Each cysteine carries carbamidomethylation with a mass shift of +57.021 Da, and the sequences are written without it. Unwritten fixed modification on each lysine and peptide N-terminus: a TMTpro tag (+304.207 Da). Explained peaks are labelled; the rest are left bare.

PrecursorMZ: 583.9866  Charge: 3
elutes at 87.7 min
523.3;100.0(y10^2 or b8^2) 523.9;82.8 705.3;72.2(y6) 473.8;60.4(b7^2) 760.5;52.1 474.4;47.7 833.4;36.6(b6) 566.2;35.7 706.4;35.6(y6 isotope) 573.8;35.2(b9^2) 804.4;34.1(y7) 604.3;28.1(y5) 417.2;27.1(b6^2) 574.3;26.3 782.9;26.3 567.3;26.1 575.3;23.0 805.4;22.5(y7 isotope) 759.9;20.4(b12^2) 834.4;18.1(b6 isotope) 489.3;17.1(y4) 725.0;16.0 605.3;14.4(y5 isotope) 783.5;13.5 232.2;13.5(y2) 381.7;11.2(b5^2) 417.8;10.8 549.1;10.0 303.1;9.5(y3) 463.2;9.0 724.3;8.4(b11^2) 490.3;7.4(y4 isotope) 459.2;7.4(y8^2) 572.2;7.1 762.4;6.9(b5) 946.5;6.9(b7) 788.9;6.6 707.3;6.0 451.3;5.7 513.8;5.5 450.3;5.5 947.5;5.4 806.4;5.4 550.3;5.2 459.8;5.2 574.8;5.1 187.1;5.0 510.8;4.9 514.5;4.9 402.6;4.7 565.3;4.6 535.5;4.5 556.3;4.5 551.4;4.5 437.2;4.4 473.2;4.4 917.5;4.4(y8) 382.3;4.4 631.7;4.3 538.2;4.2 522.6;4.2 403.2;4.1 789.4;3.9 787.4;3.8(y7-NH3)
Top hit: LTDAGALVTDWAGR 99%
PTMs: only the fixed ones
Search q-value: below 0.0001
Protein match: Transcriptional regulator, LysR family (KY5_1415c, A0A291Q4K2)
Taxon: Streptomyces formicae
Precursor neutral mass: 1748.938 Da
Stretches of unproven order: L1-G5, G13-R14

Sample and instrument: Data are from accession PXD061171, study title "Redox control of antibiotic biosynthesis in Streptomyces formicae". The sample originates from Streptomyces formicae. Recorded for this sample: material: whole-cell biomass; medium: SFM agar; time: 5 days growth. Proteolytic enzyme: trypsin. Precursors were fragmented using CID; instrument: Orbitrap Eclipse. The fragment scans are low resolution (about ±0.5 m/z).